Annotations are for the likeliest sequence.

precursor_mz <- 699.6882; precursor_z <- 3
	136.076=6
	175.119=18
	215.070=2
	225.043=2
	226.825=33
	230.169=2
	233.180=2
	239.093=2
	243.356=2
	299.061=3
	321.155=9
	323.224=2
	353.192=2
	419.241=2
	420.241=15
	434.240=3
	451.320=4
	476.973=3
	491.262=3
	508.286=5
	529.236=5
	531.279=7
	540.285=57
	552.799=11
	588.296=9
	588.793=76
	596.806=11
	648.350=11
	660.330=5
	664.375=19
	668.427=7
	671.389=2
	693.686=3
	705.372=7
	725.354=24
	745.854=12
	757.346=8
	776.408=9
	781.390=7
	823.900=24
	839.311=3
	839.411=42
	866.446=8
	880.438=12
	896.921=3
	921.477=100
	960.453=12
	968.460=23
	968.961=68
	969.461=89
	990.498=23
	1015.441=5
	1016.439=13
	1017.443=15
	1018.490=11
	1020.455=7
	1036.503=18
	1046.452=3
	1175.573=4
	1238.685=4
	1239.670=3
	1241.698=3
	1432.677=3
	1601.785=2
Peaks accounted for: 175.119 -> y1+; 508.286 -> y4+; 664.375 -> y6+; 921.477 -> y9+; 1036.503 -> y10+; 596.806 -> y11++; 725.354 -> y14++; 839.411 -> y16++; 420.241 -> b1+; 648.350 -> b3+; 705.372 -> b4+; 776.408 -> b5+; 531.279 -> b7++; 588.793 -> b8++; 745.854 -> b12++; 823.900 -> b14++; 880.438 -> b15++; 321.155 -> y2-NH3+; 434.240 -> y3-NH3+; 491.262 -> y4-NH3+; 1018.490 -> y10-H2O+; 1175.573 -> y11-NH3+; 588.296 -> y11-NH3++; 1432.677 -> y14-NH3+; 693.686 -> p-H2O+++; 136.076 -> immonium Y
Sequences that fit:
  [+304.2071]-DVEGAERN[+0.9840]GAEGVGLYR (confident, 99%)
Mods: a TMTpro tag on the N-terminus and deamidation on N8
Chemical formula: C82[13C]7H142N24[15N]2O32
Mass error: -1.5 ppm
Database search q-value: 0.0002
Precursor neutral mass: 2096.043 Da
Residues the ladder does not order: V2-E3, G9-E11

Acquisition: The enzyme used for digestion was trypsin. Data acquired on Orbitrap Fusion Lumos.